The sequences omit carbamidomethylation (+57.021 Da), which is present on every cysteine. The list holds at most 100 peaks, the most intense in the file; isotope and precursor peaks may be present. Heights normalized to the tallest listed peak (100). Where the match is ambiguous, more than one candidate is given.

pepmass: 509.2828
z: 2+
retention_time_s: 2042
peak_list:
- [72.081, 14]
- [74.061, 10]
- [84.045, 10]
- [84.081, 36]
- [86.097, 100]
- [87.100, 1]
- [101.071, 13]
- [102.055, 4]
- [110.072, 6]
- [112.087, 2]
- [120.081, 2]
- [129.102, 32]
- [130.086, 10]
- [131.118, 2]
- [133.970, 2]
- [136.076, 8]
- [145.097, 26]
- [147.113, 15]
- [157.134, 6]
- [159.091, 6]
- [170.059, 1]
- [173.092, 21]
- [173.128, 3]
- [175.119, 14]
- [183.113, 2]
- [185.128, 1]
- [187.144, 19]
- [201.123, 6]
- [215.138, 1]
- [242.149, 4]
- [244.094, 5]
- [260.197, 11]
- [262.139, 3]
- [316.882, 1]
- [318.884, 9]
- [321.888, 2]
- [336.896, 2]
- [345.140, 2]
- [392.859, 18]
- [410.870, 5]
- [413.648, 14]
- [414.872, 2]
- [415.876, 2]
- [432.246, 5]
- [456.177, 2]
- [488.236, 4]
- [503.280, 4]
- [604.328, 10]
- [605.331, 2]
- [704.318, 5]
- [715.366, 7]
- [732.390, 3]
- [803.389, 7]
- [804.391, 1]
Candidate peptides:
#1 TAIQTAGDLK [99%]
Precursor error: +0.8 ppm
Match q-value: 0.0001
Protein's organism: Arabidopsis thaliana
Labelled peaks: 147.113: y1, 260.197: y2, 432.246: y4, 503.280: y5, 604.328: y6, 732.390: y7, 173.092: b2, 129.102: y1-H2O, 130.086: y1-NH3, 715.366: y7-NH3, 74.061: a1, 145.097: a2, 157.134: internal AI-CO, 185.128: internal AI, 242.149: internal IQ, 244.094: internal AGD, 345.140: internal TAGD, 84.045: immonium Q-NH3, 84.081: immonium K-NH3, 86.097: immonium L/I, 101.071: immonium Q, 87.100: immonium L/I M+1, 605.331: y6 M+1

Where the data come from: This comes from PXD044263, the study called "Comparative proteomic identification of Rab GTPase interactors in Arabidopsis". The sample was obtained from Arabidopsis thaliana. The sample: strain: Col-0; material: roots; treatment: naphthyl acetic acid; dose: 5 µM; time: 3 days after treatment (17 days growth); medium: 0.3x Murashige and Skoog, 1% sucrose, liquid; extract: anti-GFP co-immunoprecipitation of crosslinked microsomes. The proteins had been digested by trypsin. Acquisition was done on Q Exactive.